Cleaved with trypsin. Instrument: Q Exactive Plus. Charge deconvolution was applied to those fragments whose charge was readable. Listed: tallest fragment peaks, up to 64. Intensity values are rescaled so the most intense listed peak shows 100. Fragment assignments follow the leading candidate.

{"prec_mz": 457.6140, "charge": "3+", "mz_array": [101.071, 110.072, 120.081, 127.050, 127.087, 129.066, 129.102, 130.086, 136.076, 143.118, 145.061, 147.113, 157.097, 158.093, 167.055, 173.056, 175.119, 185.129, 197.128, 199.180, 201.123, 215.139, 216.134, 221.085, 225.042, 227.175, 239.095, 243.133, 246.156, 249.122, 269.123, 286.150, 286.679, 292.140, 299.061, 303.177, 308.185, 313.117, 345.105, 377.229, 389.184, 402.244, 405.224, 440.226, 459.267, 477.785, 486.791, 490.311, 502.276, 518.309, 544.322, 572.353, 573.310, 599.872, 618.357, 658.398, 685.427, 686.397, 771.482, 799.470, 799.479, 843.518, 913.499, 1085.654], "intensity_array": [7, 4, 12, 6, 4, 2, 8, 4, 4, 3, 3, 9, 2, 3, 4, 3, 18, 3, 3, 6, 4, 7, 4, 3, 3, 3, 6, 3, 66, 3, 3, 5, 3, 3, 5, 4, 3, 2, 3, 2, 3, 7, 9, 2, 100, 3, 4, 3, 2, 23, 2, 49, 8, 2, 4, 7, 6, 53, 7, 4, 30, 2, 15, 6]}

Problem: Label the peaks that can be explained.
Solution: 175.12 is y1; 303.18 is y2; 402.24 is y3; 459.27 is y4; 572.35 is y5; 286.68 is y5^2; 685.43 is y6; 292.14 is b3; 405.22 is b4; 518.31 is b5; 308.19 is b6^2; 686.40 is b7; 799.48 is b8; 158.09 is y1-NH3; 286.15 is y2-NH3; 127.09 is a2; 377.23 is a4; 490.31 is a5; 658.40 is a7; 771.48 is a8; 129.10 is int. GV-CO; 157.10 is int. GV; 185.13 is int. AI; 199.18 is int. LL-CO; 227.18 is int. LL; 101.07 is Imm-Q; 110.07 is Imm-H

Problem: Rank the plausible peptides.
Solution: GPHLLPAILGVQR (99%)

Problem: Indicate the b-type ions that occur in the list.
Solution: b3, b4, b5, b6, b7 and b8.

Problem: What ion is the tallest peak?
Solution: It is y4 at m/z 459.267: the last 4 residues (GVQR), charge 1+.

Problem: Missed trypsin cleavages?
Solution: Zero.

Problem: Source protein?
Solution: Dimodular nonribosomal peptide synthase (dhbF_1, A0A2R4KQL0), residues 506 to 518; number of other genes with the same peptide: 10.